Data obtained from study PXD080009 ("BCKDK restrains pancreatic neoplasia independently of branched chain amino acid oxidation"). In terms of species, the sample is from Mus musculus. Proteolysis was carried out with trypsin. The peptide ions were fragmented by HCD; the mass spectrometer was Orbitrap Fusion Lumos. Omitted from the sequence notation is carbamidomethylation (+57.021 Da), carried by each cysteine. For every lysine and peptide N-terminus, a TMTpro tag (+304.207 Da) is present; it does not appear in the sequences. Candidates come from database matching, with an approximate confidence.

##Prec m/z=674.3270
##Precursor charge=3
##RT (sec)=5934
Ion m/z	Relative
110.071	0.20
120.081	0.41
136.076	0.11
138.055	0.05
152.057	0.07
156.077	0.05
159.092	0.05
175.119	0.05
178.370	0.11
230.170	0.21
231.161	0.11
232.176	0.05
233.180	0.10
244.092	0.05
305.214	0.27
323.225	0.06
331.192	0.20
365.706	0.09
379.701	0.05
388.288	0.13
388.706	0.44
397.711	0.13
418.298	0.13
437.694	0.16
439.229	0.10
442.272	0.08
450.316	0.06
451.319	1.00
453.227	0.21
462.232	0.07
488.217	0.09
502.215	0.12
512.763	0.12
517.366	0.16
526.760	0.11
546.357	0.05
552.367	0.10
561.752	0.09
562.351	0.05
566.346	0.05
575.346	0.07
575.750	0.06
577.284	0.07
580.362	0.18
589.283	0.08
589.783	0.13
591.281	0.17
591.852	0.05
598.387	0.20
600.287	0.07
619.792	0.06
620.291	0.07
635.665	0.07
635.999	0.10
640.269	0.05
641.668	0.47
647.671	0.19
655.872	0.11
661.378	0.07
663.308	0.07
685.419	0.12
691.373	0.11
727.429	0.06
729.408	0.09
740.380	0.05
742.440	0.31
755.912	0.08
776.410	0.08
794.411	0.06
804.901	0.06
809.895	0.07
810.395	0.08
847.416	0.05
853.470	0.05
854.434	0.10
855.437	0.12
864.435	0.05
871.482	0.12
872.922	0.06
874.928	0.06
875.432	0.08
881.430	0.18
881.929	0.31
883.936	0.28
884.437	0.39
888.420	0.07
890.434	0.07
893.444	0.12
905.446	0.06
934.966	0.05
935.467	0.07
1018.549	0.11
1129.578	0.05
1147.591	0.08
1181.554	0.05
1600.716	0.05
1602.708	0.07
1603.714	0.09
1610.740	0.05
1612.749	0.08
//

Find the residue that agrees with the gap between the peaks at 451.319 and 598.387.
Subtraction gives 147.068, which matches the residue mass of phenylalanine (F) (147.068).

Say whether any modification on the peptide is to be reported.
Yep: phosphorylation on S3.

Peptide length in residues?
11 residues.

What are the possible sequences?
1. RMS(+79.97)DEFEGSFK (confidence 99%)

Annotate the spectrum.
451.319 (y1), 598.387 (y2), 685.419 (y3), 742.440 (y4), 871.482 (y5), 1018.549 (y6), 1147.591 (y7), 231.161 (b1^2), 437.694 (b4^2), 502.215 (b5^2), 575.750 (b6^2), 640.269 (b7^2), 853.470 (y5-H2O), 1129.578 (y7-H2O), 661.378 (b3-H3PO4), 331.192 (b3-H3PO4^2), 776.410 (b4-H3PO4), 388.706 (b4-H3PO4^2), 905.446 (b5-H3PO4), 453.227 (b5-H3PO4^2), 526.760 (b6-H3PO4^2), 1181.554 (b7-H3PO4), 591.281 (b7-H3PO4^2), 619.792 (b8-H3PO4^2), 663.308 (b9-H3PO4^2), 641.668 (precursor-H3PO4^3), 120.081 (imm. F), 305.214 (intact tag), 620.291 (b8-H3PO4^2+i)